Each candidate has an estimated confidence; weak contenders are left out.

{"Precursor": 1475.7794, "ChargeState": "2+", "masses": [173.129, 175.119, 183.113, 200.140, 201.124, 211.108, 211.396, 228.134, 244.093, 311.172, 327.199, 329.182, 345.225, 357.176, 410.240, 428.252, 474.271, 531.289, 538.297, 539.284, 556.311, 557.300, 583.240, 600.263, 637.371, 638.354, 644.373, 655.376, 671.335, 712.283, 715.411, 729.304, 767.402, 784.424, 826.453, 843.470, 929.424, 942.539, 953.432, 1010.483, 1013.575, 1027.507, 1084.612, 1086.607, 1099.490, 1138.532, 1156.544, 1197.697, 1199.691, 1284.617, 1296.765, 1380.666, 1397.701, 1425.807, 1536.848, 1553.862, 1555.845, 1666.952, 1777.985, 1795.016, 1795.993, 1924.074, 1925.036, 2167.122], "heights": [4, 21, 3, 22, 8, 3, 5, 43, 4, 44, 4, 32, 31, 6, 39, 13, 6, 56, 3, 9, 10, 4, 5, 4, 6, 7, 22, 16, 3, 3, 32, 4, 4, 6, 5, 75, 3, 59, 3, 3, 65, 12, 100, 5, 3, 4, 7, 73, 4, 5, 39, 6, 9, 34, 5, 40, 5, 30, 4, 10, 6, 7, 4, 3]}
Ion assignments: 175.119 y1+, 345.225 y3+, 474.271 y4+, 531.289 y5+, 644.373 y6+, 715.411 y7+, 843.470 y8+, 942.539 y9+, 1013.575 y10+, 1084.612 y11+, 1197.697 y12+, 1296.765 y13+, 1425.807 y14+, 1553.862 y15+, 1666.952 y16+, 1795.016 y17+, 2167.122 y20+, 228.134 b2+, 329.182 b3+, 428.252 b4+, 556.311 b5+, 655.376 b6+, 784.424 b7+, 1027.507 b9+, 1156.544 b10+, 1284.617 b11+, 1397.701 b12+, 1536.848 y15-NH3+, 1777.985 y17-NH3+, 211.108 b2-NH3+, 311.172 b3-H2O+, 410.240 b4-H2O+, 538.297 b5-H2O+, 539.284 b5-NH3+, 637.371 b6-H2O+, 638.354 b6-NH3+, 767.402 b7-NH3+, 1010.483 b9-NH3+, 1138.532 b10-H2O+, 1380.666 b12-NH3+, 200.140 a2+, 173.129 internal TV-CO, 183.113 internal TV-H2O, 201.124 internal TV, 244.093 internal EN, 357.176 internal QVE
Best match: NITVQVENEEQLQEVIAAVQALGEGIR (confidence 0.99)
Formula: C126H212N36O45 | Precursor mass error: +1.2 ppm | Intensity explained: 93% | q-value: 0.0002 | Protein: NAD-dependent malic enzyme 1 (mleA, P54572) | Observed mass: 2949.544 Da | Residues the ladder does not order: N1-I2, N8-E9, G25-I26

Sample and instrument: Biological source: Bacillus subtilis subsp. subtilis str. 168. Recorded for this sample: strain: 168. The protease here was trypsin. Analysis was carried out on Q Exactive.